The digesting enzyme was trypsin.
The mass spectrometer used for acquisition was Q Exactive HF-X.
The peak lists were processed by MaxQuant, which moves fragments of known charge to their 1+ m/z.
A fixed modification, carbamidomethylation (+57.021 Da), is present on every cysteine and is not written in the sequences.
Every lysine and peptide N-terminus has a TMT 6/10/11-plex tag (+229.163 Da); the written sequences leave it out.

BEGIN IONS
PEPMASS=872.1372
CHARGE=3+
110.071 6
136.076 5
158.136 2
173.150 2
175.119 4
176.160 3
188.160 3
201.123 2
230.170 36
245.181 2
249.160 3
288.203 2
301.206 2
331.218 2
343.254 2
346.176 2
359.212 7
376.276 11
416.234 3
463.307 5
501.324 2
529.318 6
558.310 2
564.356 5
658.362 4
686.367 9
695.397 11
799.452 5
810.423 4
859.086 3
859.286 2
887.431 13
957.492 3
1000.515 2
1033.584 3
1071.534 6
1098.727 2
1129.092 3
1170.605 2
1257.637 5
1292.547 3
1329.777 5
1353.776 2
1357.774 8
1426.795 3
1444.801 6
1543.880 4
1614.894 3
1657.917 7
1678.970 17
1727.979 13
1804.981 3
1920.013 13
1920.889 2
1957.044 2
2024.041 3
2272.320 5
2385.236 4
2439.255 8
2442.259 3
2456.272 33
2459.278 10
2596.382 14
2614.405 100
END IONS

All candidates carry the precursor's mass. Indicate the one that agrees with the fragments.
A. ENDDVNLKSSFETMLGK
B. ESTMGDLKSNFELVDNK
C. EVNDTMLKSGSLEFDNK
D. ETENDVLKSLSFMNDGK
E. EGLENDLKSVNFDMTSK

Choose E, EGLENDLKSVNFDMTSK.

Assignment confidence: confident
Annotated peaks: whole tag (230.170), a1+ (331.218), b1+ (359.212), y1+ (376.276), b2+ (416.234), y2+ (463.307), a3+ (501.324), b3+ (529.318), y3+ (564.356), b4+ (658.362), y4+ (695.397), y5+ (810.423), b6+ (887.431), y6+ (957.492), b7+ (1000.515), y7+ (1071.534), y8+ (1170.605), y9+ (1257.637), a8+ (1329.777), b8+ (1357.774), b9-H2O+ (1426.795), b9+ (1444.801), b10+ (1543.880), y10+ (1614.894), b11+ (1657.917), y11+ (1727.979), b12+ (1804.981), b13+ (1920.013), y13+ (1957.044), parent+ (2614.405)